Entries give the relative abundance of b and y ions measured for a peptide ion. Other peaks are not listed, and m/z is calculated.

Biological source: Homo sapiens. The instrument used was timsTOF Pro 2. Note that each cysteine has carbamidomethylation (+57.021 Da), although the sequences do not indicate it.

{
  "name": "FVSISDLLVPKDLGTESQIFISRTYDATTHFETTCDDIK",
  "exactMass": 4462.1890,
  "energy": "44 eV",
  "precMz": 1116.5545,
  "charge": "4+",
  "masses": [1490.19,1128.49,1022.05,974.56,875.49,769.84,762.40,751.33,447.26],
  "heights": [218,537,999,101,646,991,437,638,588],
  "annotation": ["y25^2","y9","b19^2","b9","b8","y13^2","b7","y6","b4"]
}

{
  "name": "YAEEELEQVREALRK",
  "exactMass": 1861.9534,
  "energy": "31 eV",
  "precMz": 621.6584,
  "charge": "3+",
  "masses": [858.93,850.45,814.93,750.41,735.32,685.89,624.30,622.24,621.37,564.83,500.31,493.19,487.34,436.28,364.15,235.11],
  "heights": [324,491,701,529,348,999,391,254,348,321,263,164,350,424,199,213],
  "annotation": ["b14^2","y14^2","y13^2","y12^2","b6","y11^2","b10^2","b5","y10^2","y9^2","y8^2","b4","y4","y7^2","b3","b2"]
}

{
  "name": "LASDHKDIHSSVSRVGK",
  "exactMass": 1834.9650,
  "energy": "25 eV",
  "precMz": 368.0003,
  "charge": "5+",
  "masses": [819.47,767.37,732.44,645.40,546.34,478.77],
  "heights": [448,648,400,344,634,999],
  "annotation": ["y8","b7","y7","y6","y5","y9^2"]
}

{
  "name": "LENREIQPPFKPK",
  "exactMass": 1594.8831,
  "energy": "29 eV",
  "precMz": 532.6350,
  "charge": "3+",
  "masses": [1224.64,980.52,883.46,841.49,755.40,741.91,725.40,713.43,677.39,642.32,616.38,519.33,490.76,442.24,378.21,372.26,357.22,321.66,244.17,243.13],
  "heights": [128,223,328,55,654,283,195,999,411,619,528,225,180,373,366,188,348,411,315,270],
  "annotation": ["b10","b8","b7","y7","b6","y12^2","b12^2","y6","y11^2","b5","y5","y4","b8^2","b7^2","b6^2","y3","y6^2","b5^2","y2","b2"]
}

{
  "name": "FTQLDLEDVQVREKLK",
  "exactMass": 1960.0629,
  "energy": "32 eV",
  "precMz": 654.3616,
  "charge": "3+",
  "masses": [1471.81,1243.70,1114.66,1061.52,999.63,907.99,907.50,900.56,856.98,851.44,847.42,792.95,772.50,736.41,718.38,678.90,673.44,622.35,605.29,557.83,500.32,490.27,450.78,388.29,377.18,249.12],
  "heights": [68,98,127,127,321,159,269,18,535,195,223,999,100,853,238,256,159,345,155,446,311,214,229,127,182,216],
  "annotation": ["y12","y10","y9","b9","y8","b15^2","y15^2","y7","y14^2","b14^2","b7","y13^2","y6","y12^2","b6","y11^2","y5","y10^2","b5","y9^2","y8^2","b4","y7^2","y3","b3","b2"]
}

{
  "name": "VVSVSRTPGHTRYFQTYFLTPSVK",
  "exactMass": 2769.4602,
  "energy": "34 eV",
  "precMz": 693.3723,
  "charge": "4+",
  "masses": [1336.20,1263.15,1072.05,1064.04,1055.58,1021.53,990.51,973.00,954.53,908.98,875.96,858.45,791.47,729.43,644.40,531.31,430.27,396.24],
  "heights": [33,413,182,308,165,232,331,165,146,304,661,999,463,261,205,337,407,503],
  "annotation": ["y23^2","b22^2","y18^2","b18^2","y9","y17^2","b17^2","y16^2","y8","b16^2","y14^2","b15^2","y7","b7","y6","y5","y4","y7^2"]
}

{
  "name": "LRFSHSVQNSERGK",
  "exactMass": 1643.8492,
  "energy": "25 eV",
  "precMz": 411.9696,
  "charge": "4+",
  "masses": [917.48,827.45,818.41,728.38,690.35,641.35,576.31,535.28,504.29,502.76,489.28,478.26,417.26,414.23,364.70,360.24,321.18],
  "heights": [270,339,436,402,655,321,344,603,999,821,293,775,454,534,775,459,804],
  "annotation": ["y8","b7","y7","b6","y6","b5","y5","b9^2","b4","y9^2","y4","b8^2","b3","b7^2","b6^2","y3","b5^2"]
}

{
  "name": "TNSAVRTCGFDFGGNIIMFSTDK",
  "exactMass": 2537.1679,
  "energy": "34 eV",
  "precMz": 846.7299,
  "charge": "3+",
  "masses": [1584.69,1470.64,1444.68,1356.60,1329.65,1209.53,1182.58,1162.05,1125.56,1118.53,1094.50,1083.01,1068.54,1044.99,1033.48,971.45,954.50,947.44,905.93,890.41,849.39,841.41,824.89,792.85,735.83,730.38,728.33,722.84,707.31,678.80,665.33,629.34,605.27,597.29,547.76,534.77,477.75,474.22,473.24,450.22,445.71,374.17,363.19,303.13,216.10],
  "heights": [268,149,149,346,248,227,128,367,304,391,200,260,316,411,194,325,301,212,379,158,471,999,406,507,316,310,426,218,286,459,274,283,879,480,245,382,313,286,274,370,361,257,322,218,286],
  "annotation": ["b15","b14","y13","b12","y12","b11","y11","y21^2","y10","y20^2","b10","y19^2","y9","b19^2","y18^2","b18^2","y8","b9","b17^2","b8","b16^2","y7","y15^2","b15^2","b14^2","b7","y6","y13^2","b13^2","b12^2","y12^2","b6","b11^2","y5","b10^2","y9^2","y8^2","b9^2","b5","y4","b8^2","b4","y3","b3","b2"]
}